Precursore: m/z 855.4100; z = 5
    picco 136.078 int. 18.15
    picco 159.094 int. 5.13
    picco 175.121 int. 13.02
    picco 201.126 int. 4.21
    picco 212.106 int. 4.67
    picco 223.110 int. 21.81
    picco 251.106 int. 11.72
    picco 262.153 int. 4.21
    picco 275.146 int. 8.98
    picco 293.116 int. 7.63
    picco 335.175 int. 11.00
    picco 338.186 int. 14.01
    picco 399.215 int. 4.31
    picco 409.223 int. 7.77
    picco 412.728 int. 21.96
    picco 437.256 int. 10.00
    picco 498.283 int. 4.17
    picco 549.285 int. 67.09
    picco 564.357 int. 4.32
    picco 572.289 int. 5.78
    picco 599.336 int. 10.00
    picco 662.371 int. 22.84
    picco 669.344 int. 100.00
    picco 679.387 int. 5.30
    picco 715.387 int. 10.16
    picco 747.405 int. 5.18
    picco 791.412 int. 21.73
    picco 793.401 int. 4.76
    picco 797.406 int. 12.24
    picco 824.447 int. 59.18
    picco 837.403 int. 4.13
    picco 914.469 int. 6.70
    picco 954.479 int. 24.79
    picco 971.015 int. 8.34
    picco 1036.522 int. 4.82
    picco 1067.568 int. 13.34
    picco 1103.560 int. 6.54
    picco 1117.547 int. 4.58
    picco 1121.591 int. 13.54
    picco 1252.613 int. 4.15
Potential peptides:
- (ac)-EDC(cam)PSIQDRFHLSEIRSLHVLEGC(cam)WVLYELPNYR: 0.60
- something unlisted: 0.40
Neutral mass: 4272.014 Da
Explained peaks:
    picco 136.078 int. 18.15 [immonium Y]
    picco 159.094 int. 5.13 [immonium W]
    picco 175.121 int. 13.02 [y1]
    picco 201.126 int. 4.21 [?]
    picco 212.106 int. 4.67 [?]
    picco 223.110 int. 21.81 [?]
    picco 251.106 int. 11.72 [?]
    picco 262.153 int. 4.21 [?]
    picco 275.146 int. 8.98 [y4++]
    picco 293.116 int. 7.63 [?]
    picco 335.175 int. 11.00 [?]
    picco 338.186 int. 14.01 [y2]
    picco 399.215 int. 4.31 [?]
    picco 409.223 int. 7.77 [?]
    picco 412.728 int. 21.96 [?]
    picco 437.256 int. 10.00 [internal-SLHV]
    picco 498.283 int. 4.17 [?]
    picco 549.285 int. 67.09 [y4]
    picco 564.357 int. 4.32 [?]
    picco 572.289 int. 5.78 [?]
    picco 599.336 int. 10.00 [?]
    picco 662.371 int. 22.84 [y5]
    picco 669.344 int. 100.00 [?]
    picco 679.387 int. 5.30 [?]
    picco 715.387 int. 10.16 [?]
    picco 747.405 int. 5.18 [?]
    picco 791.412 int. 21.73 [y6]
    picco 793.401 int. 4.76 [?]
    picco 797.406 int. 12.24 [?]
    picco 824.447 int. 59.18 [?]
    picco 837.403 int. 4.13 [?]
    picco 914.469 int. 6.70 [?]
    picco 954.479 int. 24.79 [y7]
    picco 971.015 int. 8.34 [?]
    picco 1036.522 int. 4.82 [?]
    picco 1067.568 int. 13.34 [y8]
    picco 1103.560 int. 6.54 [?]
    picco 1117.547 int. 4.58 [?]
    picco 1121.591 int. 13.54 [?]
    picco 1252.613 int. 4.15 [?]

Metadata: The sample was obtained from Homo sapiens. Dissociation method: HCD.